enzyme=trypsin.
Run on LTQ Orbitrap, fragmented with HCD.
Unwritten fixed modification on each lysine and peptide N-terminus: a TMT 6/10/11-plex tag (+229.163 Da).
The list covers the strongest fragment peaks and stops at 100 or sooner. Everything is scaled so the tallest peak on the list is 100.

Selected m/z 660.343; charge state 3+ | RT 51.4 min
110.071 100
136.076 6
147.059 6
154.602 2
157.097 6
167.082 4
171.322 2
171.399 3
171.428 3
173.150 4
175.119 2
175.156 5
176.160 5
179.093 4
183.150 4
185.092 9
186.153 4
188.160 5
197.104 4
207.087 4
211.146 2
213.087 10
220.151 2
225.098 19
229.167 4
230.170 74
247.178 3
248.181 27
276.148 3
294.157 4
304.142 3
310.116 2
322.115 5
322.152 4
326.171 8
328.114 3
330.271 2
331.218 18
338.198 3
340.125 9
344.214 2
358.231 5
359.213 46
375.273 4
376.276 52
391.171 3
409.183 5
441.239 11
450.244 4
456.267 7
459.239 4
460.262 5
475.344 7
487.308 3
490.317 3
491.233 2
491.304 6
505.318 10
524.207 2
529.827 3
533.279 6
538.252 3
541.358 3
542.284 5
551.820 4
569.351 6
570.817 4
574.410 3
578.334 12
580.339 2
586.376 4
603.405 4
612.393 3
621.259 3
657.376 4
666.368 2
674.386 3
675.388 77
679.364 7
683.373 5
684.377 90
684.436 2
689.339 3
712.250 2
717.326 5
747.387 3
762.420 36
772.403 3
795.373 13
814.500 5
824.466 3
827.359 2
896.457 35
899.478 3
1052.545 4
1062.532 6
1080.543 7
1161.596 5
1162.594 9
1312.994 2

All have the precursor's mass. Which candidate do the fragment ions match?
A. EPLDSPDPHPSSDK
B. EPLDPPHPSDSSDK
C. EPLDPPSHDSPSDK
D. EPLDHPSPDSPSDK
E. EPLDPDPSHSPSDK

The answer is E.

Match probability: 99%
Matched peaks: y1 (376.276), y2 (491.304), y3 (578.334), y4 (675.388), y4++ (338.198), y5 (762.420), y6 (899.478), y6++ (450.244), y8++ (542.284), b1 (359.213), b2 (456.267), b3 (569.351), b4 (684.377), b6 (896.457), b8 (1080.543), y4-H2O (657.376), y6-H2O++ (441.239), y8-H2O++ (533.279), b4-H2O (666.368), b8-H2O (1062.532), a1 (331.218), a3 (541.358), a8 (1052.545), internal-PS-CO (157.097), internal-PS-H2O (167.082), internal-PL-CO (183.150), internal-PS (185.092), internal-SH-CO (197.104), internal-SH-H2O (207.087), internal-PL (211.146), internal-DP (213.087), internal-SH (225.098), internal-PSH-H2O (304.142), internal-PSH (322.152), internal-PLD (326.171), internal-DPD (328.114), internal-PSHS (409.183), internal-PLDPD (538.252), internal-PDPSHS (621.259), immonium H (110.071), whole tag (230.170)